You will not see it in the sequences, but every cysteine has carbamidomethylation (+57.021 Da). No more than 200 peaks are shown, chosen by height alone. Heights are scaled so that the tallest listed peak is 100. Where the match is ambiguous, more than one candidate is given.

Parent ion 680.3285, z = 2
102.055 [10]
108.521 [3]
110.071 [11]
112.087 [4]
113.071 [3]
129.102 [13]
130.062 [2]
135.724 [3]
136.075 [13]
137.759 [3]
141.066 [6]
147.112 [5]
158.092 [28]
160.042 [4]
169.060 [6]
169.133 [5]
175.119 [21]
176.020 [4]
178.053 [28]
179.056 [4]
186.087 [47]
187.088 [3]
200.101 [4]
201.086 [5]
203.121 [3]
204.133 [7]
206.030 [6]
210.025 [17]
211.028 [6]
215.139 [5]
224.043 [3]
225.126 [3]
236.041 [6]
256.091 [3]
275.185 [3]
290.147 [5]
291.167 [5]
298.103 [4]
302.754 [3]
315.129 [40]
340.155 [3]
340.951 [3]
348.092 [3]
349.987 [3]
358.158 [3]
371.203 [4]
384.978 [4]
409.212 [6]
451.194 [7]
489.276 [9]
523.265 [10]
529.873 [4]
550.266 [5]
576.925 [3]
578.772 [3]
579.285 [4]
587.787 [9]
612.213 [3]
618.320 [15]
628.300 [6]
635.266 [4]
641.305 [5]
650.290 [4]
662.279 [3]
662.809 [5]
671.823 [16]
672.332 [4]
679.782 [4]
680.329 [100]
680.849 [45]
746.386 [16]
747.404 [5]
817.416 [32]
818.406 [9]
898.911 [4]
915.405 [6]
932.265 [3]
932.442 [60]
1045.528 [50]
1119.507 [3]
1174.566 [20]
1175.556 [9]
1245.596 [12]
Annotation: 175.119: y1, 290.147: y2, 489.276: y4, 618.320: y5, 746.386: y6, 817.416: y7, 409.212: y7 2+, 932.442: y8, 1045.528: y9, 523.265: y9 2+, 1174.566: y10, 587.787: y10 2+, 1245.596: y11, 186.087: b2, 315.129: b3, 915.405: y8-NH3, 169.060: b2-NH3, 298.103: b3-NH3, 158.092: a2, 671.823: precursor-NH3 2+, 680.329: precursor 2+, 200.101: int AQ, 201.086: int AE, 358.158: int ELD, 102.055: imm E, 112.087: imm R-NH3, 187.088: b2 13C
Proposed sequence: NAELDAQEAKDR - very high
Modifications: none
Calculated monoisotopic mass: 1358.6426 Da
Intensity explained: 61%
Bonds covered: 10 of 11
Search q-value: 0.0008
Order taken from the database: A9-K10

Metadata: The protein sample was treated with trypsin for digestion. Where isotope peaks gave a fragment's charge, it was converted to its singly charged m/z.